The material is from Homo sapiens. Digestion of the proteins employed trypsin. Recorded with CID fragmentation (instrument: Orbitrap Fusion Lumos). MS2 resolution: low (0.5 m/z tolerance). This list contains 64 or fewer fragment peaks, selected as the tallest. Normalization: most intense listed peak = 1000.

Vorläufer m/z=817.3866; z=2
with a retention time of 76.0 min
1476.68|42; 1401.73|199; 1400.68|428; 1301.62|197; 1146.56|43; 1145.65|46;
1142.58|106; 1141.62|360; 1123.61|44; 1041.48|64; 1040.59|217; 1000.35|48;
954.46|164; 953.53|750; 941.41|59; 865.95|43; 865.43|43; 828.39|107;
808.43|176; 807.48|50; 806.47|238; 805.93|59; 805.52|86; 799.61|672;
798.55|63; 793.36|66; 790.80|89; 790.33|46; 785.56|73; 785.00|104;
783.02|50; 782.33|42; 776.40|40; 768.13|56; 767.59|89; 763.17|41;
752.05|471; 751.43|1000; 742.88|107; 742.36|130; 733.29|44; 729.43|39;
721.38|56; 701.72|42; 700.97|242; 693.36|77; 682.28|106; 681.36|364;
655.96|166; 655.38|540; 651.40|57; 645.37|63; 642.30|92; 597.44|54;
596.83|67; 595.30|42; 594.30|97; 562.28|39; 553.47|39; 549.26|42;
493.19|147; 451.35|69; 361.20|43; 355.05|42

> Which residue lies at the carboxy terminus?
Asparagine (N)

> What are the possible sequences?
(tmtpro)-GSDELFSTC(cam)VTN
Confidence: secure

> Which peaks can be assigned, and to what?
y4 493.19; y5 594.30; y5 isotope 595.30; y6 681.36; y6 isotope 682.28; b4 693.36; b5 806.47; b5 isotope 807.48; precursor-H2O 2+ 808.43; y7 828.39; y8 941.41; b6 953.53; b6 isotope 954.46; b7 1040.59; b7 isotope 1041.48; b8-H2O 1123.61; b8 1141.62; b8 isotope 1142.58; b9 1301.62; b10 1400.68; b10 isotope 1401.73

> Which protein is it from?
Polypyrimidine tract-binding protein 1 (PTBP1, P26599), residues 15 to 26.

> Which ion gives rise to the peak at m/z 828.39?
The m/z 828.39 peak is y7, meaning the last 7 residues (FSTCVTN), charge 1+.